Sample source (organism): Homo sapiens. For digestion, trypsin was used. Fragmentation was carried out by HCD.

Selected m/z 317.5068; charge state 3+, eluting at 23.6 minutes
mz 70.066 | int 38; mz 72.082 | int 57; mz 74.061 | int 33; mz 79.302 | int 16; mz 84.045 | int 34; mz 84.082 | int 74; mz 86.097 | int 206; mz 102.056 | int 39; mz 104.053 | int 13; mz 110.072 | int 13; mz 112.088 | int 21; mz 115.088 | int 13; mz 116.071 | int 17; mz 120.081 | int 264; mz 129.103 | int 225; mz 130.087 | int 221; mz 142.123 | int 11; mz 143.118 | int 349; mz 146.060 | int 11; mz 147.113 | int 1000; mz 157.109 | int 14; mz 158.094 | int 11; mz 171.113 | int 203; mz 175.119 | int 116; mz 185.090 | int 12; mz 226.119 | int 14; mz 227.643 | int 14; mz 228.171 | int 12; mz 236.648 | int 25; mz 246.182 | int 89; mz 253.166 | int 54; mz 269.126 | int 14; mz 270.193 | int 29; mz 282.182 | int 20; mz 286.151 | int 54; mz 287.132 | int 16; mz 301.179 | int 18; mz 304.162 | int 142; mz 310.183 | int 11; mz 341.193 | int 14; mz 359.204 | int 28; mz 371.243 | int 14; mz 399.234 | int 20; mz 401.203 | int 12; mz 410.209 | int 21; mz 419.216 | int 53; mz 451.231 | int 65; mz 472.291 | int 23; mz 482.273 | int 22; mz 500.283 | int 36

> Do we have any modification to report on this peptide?
No.

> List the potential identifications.
1) LRETFER (0.99)

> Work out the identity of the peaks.
74.061 is Imm-T; 84.045 is Imm-E-H2O; 86.097 is Imm-L/I; 102.056 is Imm-E; 112.088 is Imm-R-NH3; 120.081 is Imm-F; 157.109 is y1-H2O; 158.094 is y1-NH3; 175.119 is y1; 226.119 is y3++; 253.166 is b2-NH3; 270.193 is b2; 286.151 is y2-H2O; 287.132 is y2-NH3; 304.162 is y2; 371.243 is a3; 399.234 is b3; 410.209 is y6-H2O++; 419.216 is y6++; 451.231 is y3; 472.291 is a4; 482.273 is b4-H2O; 500.283 is b4